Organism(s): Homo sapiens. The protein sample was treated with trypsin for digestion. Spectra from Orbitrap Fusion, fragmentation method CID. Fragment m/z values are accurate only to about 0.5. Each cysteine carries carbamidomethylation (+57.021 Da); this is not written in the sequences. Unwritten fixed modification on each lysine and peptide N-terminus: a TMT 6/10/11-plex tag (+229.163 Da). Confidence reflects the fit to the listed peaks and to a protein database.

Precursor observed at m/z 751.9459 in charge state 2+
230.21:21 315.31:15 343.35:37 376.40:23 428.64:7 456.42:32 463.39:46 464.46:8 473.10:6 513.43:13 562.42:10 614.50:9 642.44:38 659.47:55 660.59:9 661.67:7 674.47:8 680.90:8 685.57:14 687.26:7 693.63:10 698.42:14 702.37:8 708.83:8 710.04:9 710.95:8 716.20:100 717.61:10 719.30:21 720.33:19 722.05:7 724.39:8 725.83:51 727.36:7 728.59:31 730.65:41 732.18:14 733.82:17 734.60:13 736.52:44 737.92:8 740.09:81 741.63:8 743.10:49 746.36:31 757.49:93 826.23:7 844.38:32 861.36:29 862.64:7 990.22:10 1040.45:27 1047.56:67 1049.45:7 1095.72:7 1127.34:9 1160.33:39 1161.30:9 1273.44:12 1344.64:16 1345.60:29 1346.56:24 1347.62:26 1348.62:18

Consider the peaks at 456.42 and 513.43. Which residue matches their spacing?
For a gap of 57.01, the match is glycine (G), with residue mass 57.02.

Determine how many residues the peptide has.
The peptide is 10 residues long.

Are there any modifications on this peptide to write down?
No, nothing to report.

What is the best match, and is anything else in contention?
LLGEDSPVSK
Chance of being right: 99%

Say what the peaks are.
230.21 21 n/a
315.31 15 a1
343.35 37 b1
376.40 23 y1
428.64 7 n/a
456.42 32 b2
463.39 46 y2
464.46 8 y2 iso1
473.10 6 n/a
513.43 13 b3
562.42 10 y3
614.50 9 a4
642.44 38 b4
659.47 55 y4
660.59 9 y4 iso1
661.67 7 n/a
674.47 8 n/a
680.90 8 n/a
685.57 14 n/a
687.26 7 n/a
693.63 10 n/a
698.42 14 n/a
702.37 8 n/a
708.83 8 n/a
710.04 9 n/a
710.95 8 n/a
716.20 100 n/a
717.61 10 n/a
719.30 21 n/a
720.33 19 n/a
722.05 7 n/a
724.39 8 n/a
725.83 51 n/a
727.36 7 n/a
728.59 31 n/a
730.65 41 n/a
732.18 14 n/a
733.82 17 n/a
734.60 13 n/a
736.52 44 n/a
737.92 8 n/a
740.09 81 n/a
741.63 8 n/a
743.10 49 precursor-H2O²⁺
746.36 31 y5
757.49 93 b5
826.23 7 n/a
844.38 32 b6
861.36 29 y6
862.64 7 n/a
990.22 10 n/a
1040.45 27 b8
1047.56 67 y8
1049.45 7 n/a
1095.72 7 n/a
1127.34 9 n/a
1160.33 39 y9
1161.30 9 y9 iso1
1273.44 12 n/a
1344.64 16 n/a
1345.60 29 n/a
1346.56 24 n/a
1347.62 26 n/a
1348.62 18 n/a

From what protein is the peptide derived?
Aminopeptidase RNPEPL1 (RNPEPL1, Q9HAU8), residues 413 to 422.